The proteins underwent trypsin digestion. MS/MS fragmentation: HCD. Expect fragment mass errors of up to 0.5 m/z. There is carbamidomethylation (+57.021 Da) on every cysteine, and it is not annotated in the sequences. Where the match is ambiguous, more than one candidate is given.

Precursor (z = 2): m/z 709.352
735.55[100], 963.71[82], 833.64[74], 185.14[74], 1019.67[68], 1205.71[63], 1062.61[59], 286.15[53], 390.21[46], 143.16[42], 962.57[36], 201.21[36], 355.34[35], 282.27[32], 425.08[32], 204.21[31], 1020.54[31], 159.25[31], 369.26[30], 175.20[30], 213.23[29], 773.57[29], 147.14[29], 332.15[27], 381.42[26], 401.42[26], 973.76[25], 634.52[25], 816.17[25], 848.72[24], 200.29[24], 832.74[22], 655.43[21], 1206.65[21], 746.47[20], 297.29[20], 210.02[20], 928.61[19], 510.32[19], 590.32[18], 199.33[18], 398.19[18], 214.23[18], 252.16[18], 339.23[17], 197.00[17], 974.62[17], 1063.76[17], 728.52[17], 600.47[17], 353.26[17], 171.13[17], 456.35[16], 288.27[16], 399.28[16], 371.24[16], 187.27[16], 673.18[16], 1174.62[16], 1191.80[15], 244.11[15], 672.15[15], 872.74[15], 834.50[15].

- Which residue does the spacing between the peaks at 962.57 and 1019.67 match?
  That is a gap of 57.10, so it matches glycine (G) (residue mass 57.02).

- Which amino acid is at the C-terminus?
  K = lysine.

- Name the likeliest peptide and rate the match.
  VLSVGEDQEAWGK
Est. probability: 99%

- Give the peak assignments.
  y7 = 833.64, a2 = 185.14, y9 = 1019.67, y11 = 1205.71, y3 = 390.21, y8 = 962.57, b3-18 = 282.27, y2 = 204.21, y9 iso1 = 1020.54, Imm-W = 159.25, b2 = 213.23, y1 = 147.14, b4-18 = 381.42, y11 iso1 = 1206.65, y9(2+) = 510.32, y5 = 590.32, b5 = 456.35, a4 = 371.24, y2-17 = 187.27, y7 iso1 = 834.50

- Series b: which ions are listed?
  b2 and b5.

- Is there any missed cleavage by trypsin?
  No site was missed.

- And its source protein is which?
  Arsenate reductase (DR_0136, Q9RY16), residues 112 to 124.

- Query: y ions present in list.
  y1, y2, y3, y5, y7, y8, y9 and y11.